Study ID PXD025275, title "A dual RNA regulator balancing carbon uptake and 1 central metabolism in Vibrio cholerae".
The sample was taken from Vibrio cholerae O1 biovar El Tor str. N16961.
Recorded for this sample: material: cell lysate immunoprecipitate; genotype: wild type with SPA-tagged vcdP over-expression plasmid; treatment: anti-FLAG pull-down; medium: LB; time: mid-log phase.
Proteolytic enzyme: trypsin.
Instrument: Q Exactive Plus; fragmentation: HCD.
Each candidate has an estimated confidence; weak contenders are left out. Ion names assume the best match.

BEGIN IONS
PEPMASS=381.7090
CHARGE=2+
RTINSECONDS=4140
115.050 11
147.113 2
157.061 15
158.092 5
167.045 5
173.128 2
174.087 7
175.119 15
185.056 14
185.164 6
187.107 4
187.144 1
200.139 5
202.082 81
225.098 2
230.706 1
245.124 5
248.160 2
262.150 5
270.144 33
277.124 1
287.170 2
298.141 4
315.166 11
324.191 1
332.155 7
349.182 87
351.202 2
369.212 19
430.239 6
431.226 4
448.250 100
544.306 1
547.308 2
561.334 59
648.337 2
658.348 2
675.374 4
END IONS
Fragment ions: 175.119 = y1 +R, 262.150 = y2 +S, 349.182 = y3 +S, 448.250 = y4 +V, 561.334 = y5 +I, 675.374 = y6 +N, 202.082 = b2 +SN, 315.166 = b3 +I, 158.092 = y1-NH3, 245.124 = y2-NH3, 332.155 = y3-NH3, 430.239 = y4-H2O, 431.226 = y4-NH3, 544.306 = y5-NH3, 658.348 = y6-NH3, 185.056 = b2-NH3, 298.141 = b3-NH3, 174.087 = a2, 287.170 = a3, 187.107 = int(VS)
Potential peptides: {"SNIVSSR": 0.99}
Modified residues: none
Chemical formula: C30H55N11O12
Matched intensity: 79%
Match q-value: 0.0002
Protein: Acetyl-coenzyme A carboxylase carboxyl transferase subunit beta (accD, Q9KTA3)
Position in protein: 11-17
Taxon: Vibrio cholerae
Observed mass: 761.403 Da